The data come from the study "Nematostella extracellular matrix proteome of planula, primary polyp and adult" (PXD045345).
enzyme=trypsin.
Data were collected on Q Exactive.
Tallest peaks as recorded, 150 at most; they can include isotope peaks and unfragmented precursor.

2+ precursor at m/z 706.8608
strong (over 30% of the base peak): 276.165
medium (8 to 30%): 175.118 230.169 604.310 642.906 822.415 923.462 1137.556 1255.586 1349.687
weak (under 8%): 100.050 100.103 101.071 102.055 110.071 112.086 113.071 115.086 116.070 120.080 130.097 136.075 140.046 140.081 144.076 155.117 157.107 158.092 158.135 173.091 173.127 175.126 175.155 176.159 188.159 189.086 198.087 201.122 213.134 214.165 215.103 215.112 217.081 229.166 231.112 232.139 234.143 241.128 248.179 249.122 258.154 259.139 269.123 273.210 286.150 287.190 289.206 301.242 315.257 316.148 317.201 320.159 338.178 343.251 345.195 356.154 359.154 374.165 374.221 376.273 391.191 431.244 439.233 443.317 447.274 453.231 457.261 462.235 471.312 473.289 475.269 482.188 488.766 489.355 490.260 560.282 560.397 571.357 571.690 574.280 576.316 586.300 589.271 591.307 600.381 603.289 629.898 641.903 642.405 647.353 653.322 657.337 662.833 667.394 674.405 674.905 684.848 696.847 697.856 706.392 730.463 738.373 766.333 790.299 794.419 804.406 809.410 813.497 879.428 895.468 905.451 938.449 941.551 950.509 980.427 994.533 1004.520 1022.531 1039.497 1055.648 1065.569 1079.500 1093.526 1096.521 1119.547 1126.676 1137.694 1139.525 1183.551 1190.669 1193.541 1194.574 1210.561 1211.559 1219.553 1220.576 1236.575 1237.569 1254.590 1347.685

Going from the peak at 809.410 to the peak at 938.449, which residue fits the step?
Gap 129.039: glutamate (E), residue mass 129.043.

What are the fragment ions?
y2	276.165
b9	1137.556
cleaved tag	230.169
y1	175.118
b4	604.310
b6	822.415
b7	923.462
y2-NH3	259.139
y1-NH3	158.092
F immonium	120.080
y7	809.410
b1	317.201
b7-H2O	905.451
p-H2O^2	697.856
b3	475.269
a6	794.419
y10	1096.521
a4	576.316
R-NH3 immonium	112.086
b8	1022.531
a1	289.206
y3-NH3	374.165
y2-H2O	258.154
b2	374.221
b8-H2O	1004.520
a3	447.274
b9-H2O	1119.547
internal TVD	316.148
y3	391.191
a7	895.468
internal TV-CO	173.127
a8	994.533
internal DT	217.081
y5	591.307
y8	938.449
y6	738.373
y1-H2O	157.107
internal DT-CO	189.086
internal FT-H2O	231.112
internal TV	201.122
b5-H2O	657.337
b4-H2O	586.300
y9	1039.497
internal FT	249.122
y5-NH3	574.280
internal GTEA	359.154
b6-H2O	804.406
b3-H2O	457.261
y4	490.260
E immonium	102.055
y10-NH3	1079.500
internal AFT	320.159
internal VD	215.103

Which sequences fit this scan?
(tmt)-SGTEAFTVDTR
Certainty: high

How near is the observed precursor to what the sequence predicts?
Calc. m/z 706.8646, error -5.4 ppm.

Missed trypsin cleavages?
None were missed.